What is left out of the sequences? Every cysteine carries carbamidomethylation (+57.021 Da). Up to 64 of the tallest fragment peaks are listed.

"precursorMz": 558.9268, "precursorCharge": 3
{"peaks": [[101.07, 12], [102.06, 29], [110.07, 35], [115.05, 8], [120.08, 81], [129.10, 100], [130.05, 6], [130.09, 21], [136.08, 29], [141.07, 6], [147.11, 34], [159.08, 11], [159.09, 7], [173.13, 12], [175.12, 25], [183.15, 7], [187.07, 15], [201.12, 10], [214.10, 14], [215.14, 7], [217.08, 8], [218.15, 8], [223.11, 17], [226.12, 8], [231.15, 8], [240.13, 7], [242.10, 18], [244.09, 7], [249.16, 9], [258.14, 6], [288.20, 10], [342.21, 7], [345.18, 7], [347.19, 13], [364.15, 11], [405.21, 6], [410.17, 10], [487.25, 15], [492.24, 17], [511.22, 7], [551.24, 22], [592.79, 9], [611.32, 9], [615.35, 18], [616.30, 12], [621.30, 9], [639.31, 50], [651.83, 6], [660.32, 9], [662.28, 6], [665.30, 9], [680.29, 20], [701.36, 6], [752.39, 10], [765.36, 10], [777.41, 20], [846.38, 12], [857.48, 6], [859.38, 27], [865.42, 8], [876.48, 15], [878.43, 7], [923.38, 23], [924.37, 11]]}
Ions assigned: 147.11 is y1; 347.19 is y3; 551.24 is y5; 680.29 is y6; 923.38 is y9; 345.18 is b3; 492.24 is b4; 639.31 is b5; 752.39 is b6; 405.21 is b7^2; 129.10 is y1-H2O; 130.09 is y1-NH3; 258.14 is y2-H2O; 487.25 is y5-CH4SO; 616.30 is y6-CH4SO; 662.28 is y6-H2O; 859.38 is y9-CH4SO; 621.30 is b5-H2O; 611.32 is a5; 244.09 is internal GGE; 364.15 is internal TDF; 410.17 is internal DFF; 511.22 is internal TDFF; 102.06 is imm(E); 120.08 is imm(F)
Top hit: KTDFFIGGEEGM[+15.9949]AEK
How sure: firm
Calculated mass: 1673.7607 Da
Error: -1.3 ppm
Intensity explained: 55%
Bond coverage: 9 of 14
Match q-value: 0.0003
Taxon: Homo sapiens

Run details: The specimen is from Homo sapiens. Recorded for this sample: treatment: untreated. Digestion: trypsin. Fragment spectra were generated by HCD and measured on Orbitrap Exploris 240.